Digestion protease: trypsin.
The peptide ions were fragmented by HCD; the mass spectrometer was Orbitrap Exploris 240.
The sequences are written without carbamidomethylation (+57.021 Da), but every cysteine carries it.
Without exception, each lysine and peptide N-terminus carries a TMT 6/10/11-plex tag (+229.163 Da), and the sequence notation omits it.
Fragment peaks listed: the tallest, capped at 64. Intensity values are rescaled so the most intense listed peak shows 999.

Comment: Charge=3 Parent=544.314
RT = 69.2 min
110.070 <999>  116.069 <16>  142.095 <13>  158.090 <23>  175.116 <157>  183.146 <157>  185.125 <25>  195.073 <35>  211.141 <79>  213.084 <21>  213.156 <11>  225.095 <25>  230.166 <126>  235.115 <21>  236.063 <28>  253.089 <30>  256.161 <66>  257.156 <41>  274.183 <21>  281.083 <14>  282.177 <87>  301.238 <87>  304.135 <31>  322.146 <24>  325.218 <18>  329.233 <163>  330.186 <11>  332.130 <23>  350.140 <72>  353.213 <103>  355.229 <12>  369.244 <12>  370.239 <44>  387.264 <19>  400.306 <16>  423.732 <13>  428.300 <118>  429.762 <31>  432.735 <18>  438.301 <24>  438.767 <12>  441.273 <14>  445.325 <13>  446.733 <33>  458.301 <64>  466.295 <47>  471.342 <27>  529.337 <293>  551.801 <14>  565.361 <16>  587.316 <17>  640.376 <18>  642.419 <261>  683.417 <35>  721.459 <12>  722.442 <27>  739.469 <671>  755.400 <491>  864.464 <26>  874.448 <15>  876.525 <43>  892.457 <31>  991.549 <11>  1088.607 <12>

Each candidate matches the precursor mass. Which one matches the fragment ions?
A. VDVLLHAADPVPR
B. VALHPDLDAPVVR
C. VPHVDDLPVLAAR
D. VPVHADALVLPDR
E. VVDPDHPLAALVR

E, i.e. VVDPDHPLAALVR. b and y ions matched in the spectrum: 3 for A, 3 for B, 9 for C, 2 for D and 20 for E.

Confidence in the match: confident, 99%
Peaks accounted for:
m/z 175.116: y1
m/z 274.183: y2
m/z 387.264: y3
m/z 458.301: y4
m/z 529.337: y5
m/z 642.419: y6
m/z 739.469: y7
m/z 370.239: y7 2+
m/z 876.525: y8
m/z 438.767: y8 2+
m/z 991.549: y9
m/z 1088.607: y10
m/z 329.233: b1
m/z 428.300: b2
m/z 640.376: b4
m/z 755.400: b5
m/z 892.457: b6
m/z 446.733: b6 2+
m/z 551.801: b8 2+
m/z 587.316: b9 2+
m/z 158.090: y1-NH3
m/z 257.156: y2-NH3
m/z 441.273: y4-NH3
m/z 722.442: y7-NH3
m/z 874.448: b6-H2O
m/z 301.238: a1
m/z 400.306: a2
m/z 864.464: a6
m/z 183.146: int(PL-CO)
m/z 185.125: int(LA)
m/z 211.141: int(PL)
m/z 213.084: int(DP)
m/z 213.156: int(LV)
m/z 225.095: int(DH-CO)
m/z 235.115: int(HP)
m/z 253.089: int(DH)
m/z 256.161: int(LAA)
m/z 282.177: int(PLA)
m/z 350.140: int(PDH)
m/z 353.213: int(PLAA)
m/z 355.229: int(AALV)
m/z 369.244: int(LAAL)
m/z 466.295: int(PLAAL)
m/z 565.361: int(PLAALV)
m/z 110.070: imm H
m/z 230.166: cleaved tag